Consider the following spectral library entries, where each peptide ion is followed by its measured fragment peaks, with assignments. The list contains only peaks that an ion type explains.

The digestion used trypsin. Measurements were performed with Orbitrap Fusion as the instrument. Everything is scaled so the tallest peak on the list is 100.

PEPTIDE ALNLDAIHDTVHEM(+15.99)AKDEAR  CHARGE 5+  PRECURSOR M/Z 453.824
618.618, int 100 [y16+++]
518.903, int 93 [y13+++]
157.133, int 87 [a2+]
200.139, int 51 [int(AK)]
777.849, int 50 [y13++]
580.276, int 47 [y15+++]
709.320, int 38 [y12++]
551.750, int 30 [y9++]
656.312, int 29 [y17+++]
745.850, int 26 [y13-CH4SO++]
246.156, int 25 [y2+]
556.598, int 22 [y14+++]
677.322, int 19 [y12-CH4SO++]
185.128, int 18 [b2+]
490.224, int 15 [y4+]
228.134, int 15 [int(LN)]
375.198, int 14 [y3+]
651.807, int 14 [y11++]
689.351, int 11 [y6+]
483.220, int 10 [y8++]
694.323, int 9 [y18+++]
772.391, int 9 [y7-CH4SO+]
368.169, int 9 [y9+++]
519.750, int 9 [y9-CH4SO++]
601.282, int 9 [y10++]
Estimated probability: 99%

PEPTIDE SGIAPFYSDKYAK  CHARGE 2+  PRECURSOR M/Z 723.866
1118.550, int 100 [y9+]
258.144, int 74 [b3+]
559.780, int 71 [y9++]
595.298, int 38 [y10++]
329.182, int 22 [b4+]
874.433, int 22 [y7+]
136.075, int 17 [imm(Y)]
1021.496, int 16 [y8+]
129.102, int 16 [y1-H2O+]
711.368, int 15 [y6+]
1189.586, int 14 [y10+]
147.112, int 12 [y1+]
509.308, int 11 [y4+]
283.143, int 11 [int(FY-CO)]
217.133, int 9 [int(PF-CO)]
245.128, int 8 [int(PF)]
311.137, int 7 [int(FY)]
381.214, int 7 [y3+]
301.186, int 7 [a4+]
738.348, int 6 [int(PFYSDK)]
651.309, int 6 [b12++ M+1]
230.149, int 6 [a3+]
650.807, int 6 [b12++]
Estimated probability: 99%